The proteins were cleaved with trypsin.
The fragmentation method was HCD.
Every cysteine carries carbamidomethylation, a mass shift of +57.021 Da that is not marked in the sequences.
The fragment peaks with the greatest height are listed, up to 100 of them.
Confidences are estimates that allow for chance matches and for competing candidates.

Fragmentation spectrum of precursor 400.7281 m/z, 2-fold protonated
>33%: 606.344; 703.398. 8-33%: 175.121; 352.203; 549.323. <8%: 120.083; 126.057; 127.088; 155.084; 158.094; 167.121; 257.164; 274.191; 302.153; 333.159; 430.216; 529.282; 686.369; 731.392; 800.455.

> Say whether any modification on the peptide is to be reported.
No modification to report.

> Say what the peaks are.
y_1 +R 175.121; y_2 +V 274.191; y_4 +FQ 549.323; y_5 +G 606.344; y_6 +P 703.398; y_6++ 352.203; y_1-NH3 158.094; y_2-NH3 257.164; y_6-NH3 686.369; a_2 167.121; p 800.455; internal PG-CO 127.088; internal PG 155.084; internal PGF 302.153; internal GFQ 333.159; internal PGFQ 430.216; internal PGFQV 529.282; imm(F) 120.083

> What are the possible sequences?
PPGFQVR
Assignment confidence: 0.99
Other possibilities: none

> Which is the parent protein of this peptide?
SLAM family member 8 (SLAMF8, Q9P0V8), residues 40 to 46.